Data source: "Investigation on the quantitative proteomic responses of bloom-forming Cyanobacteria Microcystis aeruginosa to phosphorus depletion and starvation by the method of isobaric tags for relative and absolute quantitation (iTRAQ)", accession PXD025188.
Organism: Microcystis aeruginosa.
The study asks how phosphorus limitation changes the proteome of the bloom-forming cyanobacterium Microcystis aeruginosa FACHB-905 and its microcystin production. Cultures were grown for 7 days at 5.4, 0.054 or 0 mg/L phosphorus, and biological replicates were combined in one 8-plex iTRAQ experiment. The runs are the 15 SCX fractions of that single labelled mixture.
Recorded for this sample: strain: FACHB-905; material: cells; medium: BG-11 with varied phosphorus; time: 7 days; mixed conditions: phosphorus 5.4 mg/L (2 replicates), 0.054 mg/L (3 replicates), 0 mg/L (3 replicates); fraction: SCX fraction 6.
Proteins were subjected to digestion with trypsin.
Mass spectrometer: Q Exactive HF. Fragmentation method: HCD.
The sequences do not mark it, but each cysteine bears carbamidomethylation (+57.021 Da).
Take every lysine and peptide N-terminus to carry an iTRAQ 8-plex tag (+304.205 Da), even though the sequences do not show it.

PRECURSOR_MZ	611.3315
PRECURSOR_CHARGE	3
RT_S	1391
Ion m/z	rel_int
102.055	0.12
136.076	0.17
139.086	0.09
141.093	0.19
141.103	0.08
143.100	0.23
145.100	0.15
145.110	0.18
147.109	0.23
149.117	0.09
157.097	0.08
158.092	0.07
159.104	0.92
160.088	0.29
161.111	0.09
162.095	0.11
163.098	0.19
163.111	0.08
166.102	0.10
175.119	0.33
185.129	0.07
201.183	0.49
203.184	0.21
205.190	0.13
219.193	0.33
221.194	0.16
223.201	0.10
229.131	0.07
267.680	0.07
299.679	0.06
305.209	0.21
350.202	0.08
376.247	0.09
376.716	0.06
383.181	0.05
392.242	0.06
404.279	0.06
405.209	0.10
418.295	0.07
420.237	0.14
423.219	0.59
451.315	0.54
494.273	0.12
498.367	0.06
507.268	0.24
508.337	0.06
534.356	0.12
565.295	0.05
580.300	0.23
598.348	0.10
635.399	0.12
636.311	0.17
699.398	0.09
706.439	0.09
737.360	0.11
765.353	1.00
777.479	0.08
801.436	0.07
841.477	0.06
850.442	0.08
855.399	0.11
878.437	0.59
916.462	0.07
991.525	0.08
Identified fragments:
102.055 → E immonium
267.680 → y2-CH4SO++
299.679 → y2++
305.209 → tag ion
350.202 → y3++
376.716 → y4-H2O++
392.242 → b1
451.315 → y1
507.268 → b2
534.356 → y2-CH4SO
598.348 → y2
635.399 → y3-CH4SO
636.311 → b3
699.398 → y3
706.439 → y4-CH4SO
737.360 → a4
765.353 → b4
777.479 → y5-CH4SO
841.477 → y5
850.442 → a5
878.437 → b5
991.525 → b6
Matches:
* SDEEIIAATM[Oxidation]K 0.99
Mods: oxidation on M10; Molecular formula: C64[13C]14H134N18[15N]2O27S; Theoretical neutral mass: 1830.9858 Da; Error: -7.2 ppm; Matched intensity: 37%; Bonds covered: 9 of 10; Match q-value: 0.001; Taxon: Microcystis aeruginosa; Order taken from the database: none